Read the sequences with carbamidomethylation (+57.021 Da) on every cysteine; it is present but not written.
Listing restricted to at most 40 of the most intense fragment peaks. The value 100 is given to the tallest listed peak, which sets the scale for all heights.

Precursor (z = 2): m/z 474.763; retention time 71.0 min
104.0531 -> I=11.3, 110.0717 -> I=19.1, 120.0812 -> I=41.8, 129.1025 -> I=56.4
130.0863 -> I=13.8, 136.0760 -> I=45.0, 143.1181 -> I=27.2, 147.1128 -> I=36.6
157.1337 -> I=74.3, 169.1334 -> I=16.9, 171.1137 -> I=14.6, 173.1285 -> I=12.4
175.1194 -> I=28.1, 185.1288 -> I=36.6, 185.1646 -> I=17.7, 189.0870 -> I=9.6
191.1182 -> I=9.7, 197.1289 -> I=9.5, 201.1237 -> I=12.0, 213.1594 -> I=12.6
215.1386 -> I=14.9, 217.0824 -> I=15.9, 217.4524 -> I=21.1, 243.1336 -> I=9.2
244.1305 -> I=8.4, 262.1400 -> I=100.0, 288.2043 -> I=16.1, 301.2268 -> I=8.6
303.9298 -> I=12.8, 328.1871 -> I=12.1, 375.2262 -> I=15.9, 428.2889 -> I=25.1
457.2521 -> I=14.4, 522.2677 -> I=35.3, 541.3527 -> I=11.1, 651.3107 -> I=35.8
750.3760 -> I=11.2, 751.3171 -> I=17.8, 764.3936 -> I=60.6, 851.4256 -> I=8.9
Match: AILEFAER, probability 0.99
Molecular formula: C43H69N11O13
Taxon: Mus musculus
Assignments: 120.0812 -> imm. F, 157.1337 -> a2, 175.1194 -> y1, 185.1288 -> b2, 522.2677 -> y4, 651.3107 -> y5, 764.3936 -> y6

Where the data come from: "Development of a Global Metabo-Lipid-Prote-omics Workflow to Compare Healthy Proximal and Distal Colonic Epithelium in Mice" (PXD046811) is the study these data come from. Sample species: Mus musculus. Proximal and distal colonic epithelium of healthy wild-type mice were compared using a combined metabolomics, lipidomics and proteomics workflow. Each colon region was sampled from four mice in three biopsies each. The proteomics data are label-free. Experimental condition: genotype: wild type; health: healthy. The proteins underwent trypsin digestion. MS/MS on Q Exactive HF-X, fragmentation by HCD.